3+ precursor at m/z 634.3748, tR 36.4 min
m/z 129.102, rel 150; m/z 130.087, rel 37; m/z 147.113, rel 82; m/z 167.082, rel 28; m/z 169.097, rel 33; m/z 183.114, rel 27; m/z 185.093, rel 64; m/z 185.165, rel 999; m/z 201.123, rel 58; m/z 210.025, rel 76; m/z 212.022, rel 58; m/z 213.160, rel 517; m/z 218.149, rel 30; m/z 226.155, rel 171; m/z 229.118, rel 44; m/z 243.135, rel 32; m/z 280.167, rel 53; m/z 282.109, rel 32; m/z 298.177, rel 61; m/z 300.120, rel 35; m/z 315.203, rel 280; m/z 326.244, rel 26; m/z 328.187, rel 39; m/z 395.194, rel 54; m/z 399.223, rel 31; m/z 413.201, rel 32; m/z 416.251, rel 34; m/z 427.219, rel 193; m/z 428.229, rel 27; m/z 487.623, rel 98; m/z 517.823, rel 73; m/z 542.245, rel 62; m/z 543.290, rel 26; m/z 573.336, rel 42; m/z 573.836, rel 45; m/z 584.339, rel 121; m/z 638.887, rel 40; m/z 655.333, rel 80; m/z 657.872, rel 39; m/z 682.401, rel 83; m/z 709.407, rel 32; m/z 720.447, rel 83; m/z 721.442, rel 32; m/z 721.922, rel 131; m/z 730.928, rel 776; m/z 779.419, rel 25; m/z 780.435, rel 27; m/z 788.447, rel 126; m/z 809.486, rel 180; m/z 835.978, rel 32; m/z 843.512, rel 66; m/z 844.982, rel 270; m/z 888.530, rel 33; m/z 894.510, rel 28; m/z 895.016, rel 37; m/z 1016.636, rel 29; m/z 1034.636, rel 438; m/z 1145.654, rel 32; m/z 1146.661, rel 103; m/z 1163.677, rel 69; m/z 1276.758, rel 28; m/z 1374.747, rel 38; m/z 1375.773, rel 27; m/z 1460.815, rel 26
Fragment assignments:
147.11: y1 +K
218.15: y2 +A
315.20: y3 +P
416.25: y4 +T
584.34: y6 +PA
809.49: y8 +PK
1034.64: y10 +PK
517.82: y10++
1163.68: y11 +E
1276.76: y12 +L
638.89: y12++
682.40: y13++ +S
730.93: y14++ +P
788.45: y15++ +D
844.98: y16++ +L
894.51: y17++ +V
213.16: b2 +LV
326.24: b3 +L
129.10: y1-H2O
130.09: y1-NH3
201.12: y2-NH3
298.18: y3-NH3
399.22: y4-NH3
1146.66: y11-NH3
573.34: y11-H2O++
721.92: y14-H2O++
835.98: y16-H2O++
185.17: a2
167.08: PS-H2O internal
169.10: PA internal
185.09: PS internal
226.16: PK internal
229.12: LD internal
243.14: LE internal
282.11: DPS-H2O internal
300.12: DPS internal
328.19: VLD internal
413.20: LDPS internal
427.22: PSLE internal
573.84: y11-H2O++ 13C
895.02: y17++ 13C
Peptide candidates:
  LVLDPSLEPKPKPATPAK | confident
Mods: none; Elemental formula: C88H149N21O25; Monoisotopic mass: 1900.1033 Da; Explained intensity: 84%; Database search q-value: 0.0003; Measured neutral mass: 1900.103 Da; Order not fixed by the main ion series: P9-K10, P11-K12, P13-A14

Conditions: Enzyme: trypsin. The instrument was Q Exactive, and the fragmentation method was HCD.